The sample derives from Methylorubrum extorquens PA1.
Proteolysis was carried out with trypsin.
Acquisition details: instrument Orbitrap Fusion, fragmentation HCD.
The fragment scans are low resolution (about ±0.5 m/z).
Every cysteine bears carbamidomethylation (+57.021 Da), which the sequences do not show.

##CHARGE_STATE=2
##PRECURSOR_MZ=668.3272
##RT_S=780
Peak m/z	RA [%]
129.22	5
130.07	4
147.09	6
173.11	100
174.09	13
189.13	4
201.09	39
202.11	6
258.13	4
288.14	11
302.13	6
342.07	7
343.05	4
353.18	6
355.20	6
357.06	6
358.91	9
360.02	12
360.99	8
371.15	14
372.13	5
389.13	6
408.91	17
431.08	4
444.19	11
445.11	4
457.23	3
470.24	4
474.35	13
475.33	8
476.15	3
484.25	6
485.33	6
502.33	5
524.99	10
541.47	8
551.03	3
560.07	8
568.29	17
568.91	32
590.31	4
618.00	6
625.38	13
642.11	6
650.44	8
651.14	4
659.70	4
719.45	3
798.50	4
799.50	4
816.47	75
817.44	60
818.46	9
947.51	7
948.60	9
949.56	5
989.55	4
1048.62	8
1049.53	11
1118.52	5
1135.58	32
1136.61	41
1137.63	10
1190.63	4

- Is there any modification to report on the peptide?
  No modification to report.

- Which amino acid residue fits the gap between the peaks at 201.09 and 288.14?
  Gap of 87.05 observed, consistent with residue mass 87.03 for serine (S).

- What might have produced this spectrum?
  TVSTMPEDKAEK
Estimated confidence: secure

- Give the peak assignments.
  y1-H2O (129.22); y1 (147.09); a2 (173.11); b2 (201.09); y2-H2O (258.13); b3 (288.14); b4-H2O (371.15); b4-H2O M+1 (372.13); b4 (389.13); y7^2 (408.91); y4-H2O (457.23); y8^2 (474.35); y4 (475.33); y4 M+1 (476.15); b5-H2O (502.33); y9^2 (524.99); y10^2 (568.29); y5 (590.31); y11^2 (618.00); y6 (719.45); y7-H2O (798.50); y7-NH3 (799.50); y7 (816.47); y8 (947.51); b9 (989.55); y9 (1048.62); y10-NH3 (1118.52); y10 (1135.58)

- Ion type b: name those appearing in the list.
  b2, b3, b4 and b9.